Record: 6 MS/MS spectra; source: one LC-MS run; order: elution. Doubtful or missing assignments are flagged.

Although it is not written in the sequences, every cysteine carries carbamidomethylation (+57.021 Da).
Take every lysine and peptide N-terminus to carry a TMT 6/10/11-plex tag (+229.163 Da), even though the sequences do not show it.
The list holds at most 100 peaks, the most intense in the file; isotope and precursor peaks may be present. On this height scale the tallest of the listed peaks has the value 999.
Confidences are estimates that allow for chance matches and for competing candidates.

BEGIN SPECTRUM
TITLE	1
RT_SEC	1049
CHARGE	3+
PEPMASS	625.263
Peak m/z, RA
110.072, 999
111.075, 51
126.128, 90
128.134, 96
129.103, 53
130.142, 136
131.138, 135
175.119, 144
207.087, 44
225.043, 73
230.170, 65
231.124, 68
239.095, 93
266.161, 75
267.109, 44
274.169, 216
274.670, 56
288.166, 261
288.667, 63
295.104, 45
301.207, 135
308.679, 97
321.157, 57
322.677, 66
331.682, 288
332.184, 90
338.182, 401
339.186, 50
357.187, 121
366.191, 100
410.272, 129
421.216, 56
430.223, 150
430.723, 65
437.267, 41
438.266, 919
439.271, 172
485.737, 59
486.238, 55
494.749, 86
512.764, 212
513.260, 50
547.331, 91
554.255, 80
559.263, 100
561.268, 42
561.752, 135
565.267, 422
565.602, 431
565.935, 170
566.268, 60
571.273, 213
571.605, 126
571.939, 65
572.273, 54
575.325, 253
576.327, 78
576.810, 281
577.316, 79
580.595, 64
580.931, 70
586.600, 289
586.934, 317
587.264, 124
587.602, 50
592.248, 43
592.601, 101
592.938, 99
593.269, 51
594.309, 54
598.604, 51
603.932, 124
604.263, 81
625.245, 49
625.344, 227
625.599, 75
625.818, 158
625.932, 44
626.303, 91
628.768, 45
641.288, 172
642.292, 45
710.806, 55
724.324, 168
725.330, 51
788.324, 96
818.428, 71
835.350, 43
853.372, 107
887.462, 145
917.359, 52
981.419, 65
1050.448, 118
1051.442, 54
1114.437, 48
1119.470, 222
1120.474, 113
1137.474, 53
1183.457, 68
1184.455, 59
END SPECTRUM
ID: AHHSS[Phospho]QEM[Oxidation]SSEYR
Reliability: more likely than not
Close rivals: AHHS[Phospho]SQEM[Oxidation]SSEYR (less likely)
Same sequence; the site is what is uncertain.
Observed mass: 1872.767 Da
Peak assignments for the leading candidate: immonium H 110.07; immonium H iso1 111.08; reporter ion 126.13; reporter ion 128.13; reporter ion 130.14; reporter ion 131.14; y1 175.12; tag ion 230.17; b3 2+ 288.17; b3 2+ iso1 288.67; b1 301.21; y2-NH3 321.16; b4-H2O 2+ 322.68; b4 2+ 331.68; b4 2+ iso1 332.18; y2 338.18; y2 iso1 339.19; b5-H3PO4 2+ 366.19; a2 410.27; b6-H3PO4 2+ 430.22; b6-H3PO4 2+ iso1 430.72; b2 438.27; b2 iso1 439.27; b7-H3PO4 2+ 494.75; a3 547.33; y4 554.26; b3 575.33; b3 iso1 576.33; parent-H3PO4 3+ 592.60; parent-H3PO4 3+ iso1 592.94; parent-H3PO4 3+ iso2 593.27; parent-CH4SO 3+ 603.93; parent-CH4SO 3+ iso1 604.26; y5 641.29; y5 iso1 642.29; y6-CH4SO 724.32; y6-CH4SO iso1 725.33; y6 788.32; y7-CH4SO 853.37; y7 917.36; y9-H3PO4 1114.44

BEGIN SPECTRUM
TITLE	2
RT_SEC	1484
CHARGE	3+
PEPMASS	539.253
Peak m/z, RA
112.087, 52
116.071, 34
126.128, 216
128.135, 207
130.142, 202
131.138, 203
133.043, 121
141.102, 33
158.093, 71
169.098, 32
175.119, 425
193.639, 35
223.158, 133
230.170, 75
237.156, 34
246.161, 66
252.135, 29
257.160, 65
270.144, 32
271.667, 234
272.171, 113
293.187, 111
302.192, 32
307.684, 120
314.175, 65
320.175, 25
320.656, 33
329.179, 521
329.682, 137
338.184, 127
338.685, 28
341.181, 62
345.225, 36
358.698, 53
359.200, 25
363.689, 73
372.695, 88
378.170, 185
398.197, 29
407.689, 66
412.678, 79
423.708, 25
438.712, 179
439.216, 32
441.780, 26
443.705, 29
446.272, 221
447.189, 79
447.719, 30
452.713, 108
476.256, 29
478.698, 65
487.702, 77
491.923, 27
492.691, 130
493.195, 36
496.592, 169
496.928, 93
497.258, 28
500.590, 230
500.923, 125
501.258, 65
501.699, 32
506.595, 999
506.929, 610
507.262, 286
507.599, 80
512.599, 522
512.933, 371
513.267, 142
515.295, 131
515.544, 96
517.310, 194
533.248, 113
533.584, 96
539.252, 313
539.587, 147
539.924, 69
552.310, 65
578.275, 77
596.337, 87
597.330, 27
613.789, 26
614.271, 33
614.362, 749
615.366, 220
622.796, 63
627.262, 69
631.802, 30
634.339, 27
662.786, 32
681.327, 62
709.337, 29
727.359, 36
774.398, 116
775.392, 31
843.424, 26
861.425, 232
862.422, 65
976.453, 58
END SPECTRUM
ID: RSS[Phospho]DSCPATAVR
Reliability: highly likely
Close rivals: RS[Phospho]SDSCPATAVR (less likely)
Same sequence; the site is what is uncertain.
Elemental formula: C58[13C]4H108N20[15N]O25PS
Calculated monoisotopic mass: 1614.7388 Da
Cleavages seen: 10 of 11
Protein match: Rho GTPase-activating protein 29 (Arhgap29, Q8CGF1)
Residues: 1147-1158
Observed mass: 1614.737 Da
Peak assignments for the leading candidate: immonium R-NH3 112.09; reporter ion 126.13; reporter ion 128.14; reporter ion 130.14; reporter ion 131.14; immonium C(cam) 133.04; internal PA-CO 141.10; y1-NH3 158.09; internal PA 169.10; y1 175.12; b1 2+ 193.64; tag ion 230.17; b2 2+ 237.16; internal PAT-H2O 252.14; y2-NH3 257.16; internal PAT 270.14; b3-H3PO4 2+ 271.67; b3-H3PO4 2+ iso1 272.17; y6 2+ 307.68; b3 2+ 320.66; b4-H3PO4 2+ 329.18; b4-H3PO4 2+ iso1 329.68; internal PATA 341.18; y3 345.23; b5-H3PO4 2+ 372.70; b4 2+ 378.17; b5-H2O 2+ 412.68; y4 446.27; b6-H3PO4 2+ 452.71; b6-H2O 2+ 492.69; b6-H2O 2+ iso1 493.20; b6 2+ 501.70; parent-H3PO4 3+ 506.60; parent-H3PO4 3+ iso1 506.93; parent-H3PO4 3+ iso2 507.26; parent-H3PO4 3+ iso3 507.60; y5 517.31; parent-H2O 3+ 533.25; parent-H2O 3+ iso1 533.58; parent 3+ 539.25; parent 3+ iso1 539.59; parent 3+ iso2 539.92; y6-NH3 597.33; y6 614.36; y6 iso1 615.37; b10-H3PO4 2+ 622.80; b9-H2O 2+ 627.26; b10-H2O 2+ 662.79; y7 774.40; y8-H2O 843.42; y8 861.43; y8 iso1 862.42; y9 976.45

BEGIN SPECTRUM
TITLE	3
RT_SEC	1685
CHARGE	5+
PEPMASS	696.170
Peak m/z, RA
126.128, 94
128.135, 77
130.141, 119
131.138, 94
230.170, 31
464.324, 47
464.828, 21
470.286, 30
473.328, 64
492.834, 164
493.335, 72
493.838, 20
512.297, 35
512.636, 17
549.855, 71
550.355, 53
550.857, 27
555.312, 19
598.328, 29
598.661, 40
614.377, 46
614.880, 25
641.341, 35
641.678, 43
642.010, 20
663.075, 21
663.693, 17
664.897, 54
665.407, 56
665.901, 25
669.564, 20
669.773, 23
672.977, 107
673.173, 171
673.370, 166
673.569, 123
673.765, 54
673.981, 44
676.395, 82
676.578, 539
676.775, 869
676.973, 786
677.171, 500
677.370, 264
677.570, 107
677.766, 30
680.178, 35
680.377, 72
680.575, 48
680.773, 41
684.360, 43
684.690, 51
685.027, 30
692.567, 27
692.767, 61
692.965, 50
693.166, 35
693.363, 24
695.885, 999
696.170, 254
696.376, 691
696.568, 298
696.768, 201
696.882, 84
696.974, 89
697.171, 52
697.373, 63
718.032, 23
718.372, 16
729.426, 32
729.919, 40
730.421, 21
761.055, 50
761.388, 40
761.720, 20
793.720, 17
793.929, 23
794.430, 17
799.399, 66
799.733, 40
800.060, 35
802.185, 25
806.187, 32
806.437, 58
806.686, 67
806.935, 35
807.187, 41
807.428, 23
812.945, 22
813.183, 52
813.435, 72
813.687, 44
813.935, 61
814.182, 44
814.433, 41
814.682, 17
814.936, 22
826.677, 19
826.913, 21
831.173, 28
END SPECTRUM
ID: RRPPKGEEGS[Phospho]EEEETENGPKPK
Reliability: more likely than not
Close rivals: RRPPKGEEGSEEEET[Phospho]ENGPKPK (less likely)
Same sequence; the site is what is uncertain.
Protein match: RNA polymerase-associated protein CTR9 homolog (Ctr9, Q62018)
Residues: 961-982
Observed mass: 3475.814 Da
Peak assignments for the leading candidate: reporter ion 126.13; reporter ion 128.14; reporter ion 130.14; reporter ion 131.14; tag ion 230.17; y4 2+ 464.32; y4 2+ iso1 464.83; b8 3+ 470.29; y2 473.33; y5 2+ 492.83; y5 2+ iso1 493.34; y5 2+ iso2 493.84; y6 2+ 549.86; y6 2+ iso1 550.36; y6 2+ iso2 550.86; y7 2+ 614.38; y7 2+ iso1 614.88; y8 2+ 664.90; internal KGEE 673.37; parent-H3PO4 5+ 676.58; parent-H3PO4 5+ iso1 676.78; parent-H3PO4 5+ iso2 676.97; parent-H3PO4 5+ iso3 677.17; parent-H2O 5+ 692.57; parent-NH3 5+ 692.77; parent-NH3 5+ iso1 692.97; parent-NH3 5+ iso2 693.17; parent-NH3 5+ iso3 693.36; parent 5+ 696.17; parent 5+ iso1 696.38; y9 2+ 729.43; b16 3+ 793.72

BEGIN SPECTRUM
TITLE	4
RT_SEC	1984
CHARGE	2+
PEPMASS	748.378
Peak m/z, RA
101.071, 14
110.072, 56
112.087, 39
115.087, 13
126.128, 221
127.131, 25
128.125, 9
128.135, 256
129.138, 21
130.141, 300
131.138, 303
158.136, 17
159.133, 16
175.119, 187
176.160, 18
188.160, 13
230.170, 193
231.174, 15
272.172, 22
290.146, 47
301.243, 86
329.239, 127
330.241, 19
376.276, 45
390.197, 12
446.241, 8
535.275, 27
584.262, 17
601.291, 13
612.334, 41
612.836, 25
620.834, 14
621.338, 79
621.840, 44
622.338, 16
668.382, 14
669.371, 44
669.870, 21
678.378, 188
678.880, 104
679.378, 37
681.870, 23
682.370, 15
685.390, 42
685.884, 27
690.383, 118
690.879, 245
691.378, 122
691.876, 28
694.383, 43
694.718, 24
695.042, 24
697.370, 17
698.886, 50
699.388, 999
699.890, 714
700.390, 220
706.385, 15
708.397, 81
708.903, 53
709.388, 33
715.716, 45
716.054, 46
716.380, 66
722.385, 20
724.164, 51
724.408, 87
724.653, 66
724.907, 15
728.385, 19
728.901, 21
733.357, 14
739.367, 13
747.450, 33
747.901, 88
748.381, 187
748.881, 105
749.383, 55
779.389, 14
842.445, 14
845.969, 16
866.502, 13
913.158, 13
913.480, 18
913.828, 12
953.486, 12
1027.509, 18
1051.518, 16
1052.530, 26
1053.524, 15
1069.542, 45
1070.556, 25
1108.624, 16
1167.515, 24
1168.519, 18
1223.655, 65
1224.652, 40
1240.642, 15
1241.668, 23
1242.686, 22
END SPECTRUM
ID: VPSRQS[Phospho]LEDR
Reliability: highly likely
Close rivals: VPS[Phospho]RQSLEDR (less likely)
Same sequence; the site is what is uncertain.
Elemental formula: C56[13C]4H104N18[15N]O23P
Calculated monoisotopic mass: 1494.7395 Da
Cleavages seen: 3 of 9
Protein match: Tight junction protein ZO-3 (Tjp3, Q9QXY1)
Residues: 354-363
Observed mass: 1494.741 Da
Peak assignments for the leading candidate: immonium Q 101.07; immonium R-NH3 112.09; reporter ion 126.13; reporter ion 127.13; reporter ion 128.13; reporter ion 128.14; reporter ion 129.14; reporter ion 130.14; reporter ion 131.14; y1 175.12; tag ion 230.17; tag ion iso1 231.17; y2 290.15; a1 301.24; b1 329.24; b1 iso1 330.24; y9-H3PO4 2+ 535.28; y9 2+ 584.26; y5-H3PO4 601.29; b9-H3PO4 2+ 612.33; b9-H3PO4 2+ iso1 612.84; parent-H3PO4 2+ 699.39; parent-H3PO4 2+ iso1 699.89; parent-H3PO4 2+ iso2 700.39; parent-H2O 2+ 739.37; parent 2+ 748.38; parent 2+ iso1 748.88; parent 2+ iso2 749.38; b6-H3PO4 866.50; y9-H3PO4 1069.54; b8-H3PO4 1108.62; y9 1167.52; y9 iso1 1168.52; b9-H3PO4 1223.66; b9-H3PO4 iso1 1224.65

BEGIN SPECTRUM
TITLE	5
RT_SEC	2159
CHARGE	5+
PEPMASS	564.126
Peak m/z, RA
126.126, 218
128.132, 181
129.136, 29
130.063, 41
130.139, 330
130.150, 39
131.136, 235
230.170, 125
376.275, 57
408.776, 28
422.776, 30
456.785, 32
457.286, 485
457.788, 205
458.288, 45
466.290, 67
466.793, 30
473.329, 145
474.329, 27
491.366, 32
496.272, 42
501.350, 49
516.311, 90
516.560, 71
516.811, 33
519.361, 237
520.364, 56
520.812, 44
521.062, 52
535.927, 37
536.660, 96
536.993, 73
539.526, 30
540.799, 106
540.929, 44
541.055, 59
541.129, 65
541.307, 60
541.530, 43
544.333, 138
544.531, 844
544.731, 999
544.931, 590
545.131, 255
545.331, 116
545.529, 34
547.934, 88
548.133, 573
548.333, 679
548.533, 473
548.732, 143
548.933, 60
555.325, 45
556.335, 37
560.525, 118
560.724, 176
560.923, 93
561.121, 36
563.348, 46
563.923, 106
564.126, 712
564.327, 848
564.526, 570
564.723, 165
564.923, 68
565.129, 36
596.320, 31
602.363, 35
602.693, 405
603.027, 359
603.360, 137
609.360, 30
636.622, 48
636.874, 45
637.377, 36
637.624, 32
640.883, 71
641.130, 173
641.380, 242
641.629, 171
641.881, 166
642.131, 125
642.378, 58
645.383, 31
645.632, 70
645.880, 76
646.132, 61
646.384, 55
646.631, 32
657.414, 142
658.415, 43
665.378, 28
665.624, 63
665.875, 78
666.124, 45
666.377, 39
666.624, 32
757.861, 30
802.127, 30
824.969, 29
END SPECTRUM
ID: AKWS[Phospho]PTPNRKPEPSPK
Reliability: more likely than not
Close rivals: AKWSPT[Phospho]PNRKPEPSPK (less likely)
Same sequence; the site is what is uncertain.
Protein match: Cadherin-related family member 5 (Cdhr5, Q8VHF2)
Residues: 696-711
Observed mass: 2815.594 Da
Peak assignments for the leading candidate: reporter ion 126.13; reporter ion 128.13; reporter ion 129.14; reporter ion 130.14; reporter ion 131.14; tag ion 230.17; y1 376.28; b3 2+ 422.78; b4-H3PO4 2+ 457.29; b4-H3PO4 2+ iso1 457.79; b4-H3PO4 2+ iso2 458.29; y8 3+ 466.29; y2 473.33; y2 iso1 474.33; y10 3+ 536.66; y10 3+ iso1 536.99; parent-H3PO4 5+ 544.53; parent-H3PO4 5+ iso1 544.73; parent-H3PO4 5+ iso2 544.93; parent-H3PO4 5+ iso3 545.13; b6-H3PO4 2+ 556.34; parent-H2O 5+ 560.53; parent-NH3 5+ 560.72; parent-NH3 5+ iso1 560.92; parent-NH3 5+ iso2 561.12; parent 5+ 564.13; parent 5+ iso1 564.33; parent 5+ iso2 564.53; parent 5+ iso3 564.72; b6-H2O 2+ 596.32; y12 3+ 602.69; y12 3+ iso1 603.03; y12 3+ iso2 603.36; y4 657.41; y4 iso1 658.42

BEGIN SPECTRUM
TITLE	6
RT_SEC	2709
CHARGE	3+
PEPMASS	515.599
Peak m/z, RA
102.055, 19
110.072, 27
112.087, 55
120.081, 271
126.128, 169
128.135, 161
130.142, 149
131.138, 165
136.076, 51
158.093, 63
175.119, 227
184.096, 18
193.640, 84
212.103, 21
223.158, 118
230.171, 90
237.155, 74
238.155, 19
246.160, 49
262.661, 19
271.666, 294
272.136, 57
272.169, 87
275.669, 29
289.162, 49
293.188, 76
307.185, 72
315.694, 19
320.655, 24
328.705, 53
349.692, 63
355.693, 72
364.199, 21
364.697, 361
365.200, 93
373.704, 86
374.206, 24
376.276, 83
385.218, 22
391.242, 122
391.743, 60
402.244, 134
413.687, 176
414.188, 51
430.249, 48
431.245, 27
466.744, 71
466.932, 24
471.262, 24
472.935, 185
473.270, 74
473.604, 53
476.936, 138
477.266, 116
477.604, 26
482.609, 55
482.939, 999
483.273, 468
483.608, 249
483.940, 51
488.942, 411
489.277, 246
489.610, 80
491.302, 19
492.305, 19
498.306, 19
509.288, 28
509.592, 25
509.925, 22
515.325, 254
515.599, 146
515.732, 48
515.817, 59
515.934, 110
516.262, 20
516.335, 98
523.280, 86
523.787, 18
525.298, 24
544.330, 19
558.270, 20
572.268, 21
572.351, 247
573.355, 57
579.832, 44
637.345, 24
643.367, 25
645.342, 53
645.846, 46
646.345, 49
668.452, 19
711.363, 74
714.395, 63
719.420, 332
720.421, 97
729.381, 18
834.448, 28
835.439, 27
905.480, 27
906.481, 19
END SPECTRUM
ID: RSS[Phospho]ADFGLLNR
Reliability: highly likely
Close rivals: RS[Phospho]SADFGLLNR (less likely)
Same sequence; the site is what is uncertain.
Elemental formula: C60[13C]4H107N19[15N]O22P
Calculated monoisotopic mass: 1543.7711 Da
Cleavages seen: 9 of 10
Protein match: Exocyst complex component 3-like 2 (Exoc3l2, D3YUP5)
Residues: 98-108
Observed mass: 1543.775 Da
Peak assignments for the leading candidate: immonium R-NH3 112.09; immonium F 120.08; reporter ion 126.13; reporter ion 128.14; reporter ion 130.14; reporter ion 131.14; y1-NH3 158.09; y1 175.12; b1 2+ 193.64; tag ion 230.17; b2 2+ 237.16; b3-H3PO4 2+ 271.67; y2-NH3 272.14; b3-H3PO4 2+ iso1 272.17; y2 289.16; b4-H3PO4 2+ 307.19; b3 2+ 320.66; b5-H3PO4 2+ 364.70; b5-H3PO4 2+ iso1 365.20; y3-NH3 385.22; y3 402.24; b5 2+ 413.69; b5 2+ iso1 414.19; b7-H3PO4 2+ 466.74; parent-H3PO4 3+ 482.94; parent-H3PO4 3+ iso1 483.27; parent-H3PO4 3+ iso2 483.61; parent-H3PO4 3+ iso3 483.94; y4-NH3 498.31; parent-H2O 3+ 509.59; parent-H2O 3+ iso1 509.93; parent 3+ 515.60; parent 3+ iso1 515.93; b8-H3PO4 2+ 523.28; b8-H3PO4 2+ iso1 523.79; b8 2+ 572.27; y5 572.35; y5 iso1 573.36; b9-H3PO4 2+ 579.83; y6 719.42; y6 iso1 720.42; y7 834.45; y8 905.48; y8 iso1 906.48

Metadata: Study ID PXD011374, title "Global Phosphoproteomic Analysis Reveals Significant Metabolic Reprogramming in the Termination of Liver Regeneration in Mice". organism=Mus musculus. Liver lysed in 8 M urea, reduced, alkylated and trypsin-digested. Peptides TMT-labelled and pooled, fractionated by high-pH reverse-phase HPLC into 12 fractions, IMAC phosphopeptide enrichment, then LC-MS/MS on a Q Exactive Plus. Digestion: trypsin. Fragmentation by HCD; spectra measured on Q Exactive Plus.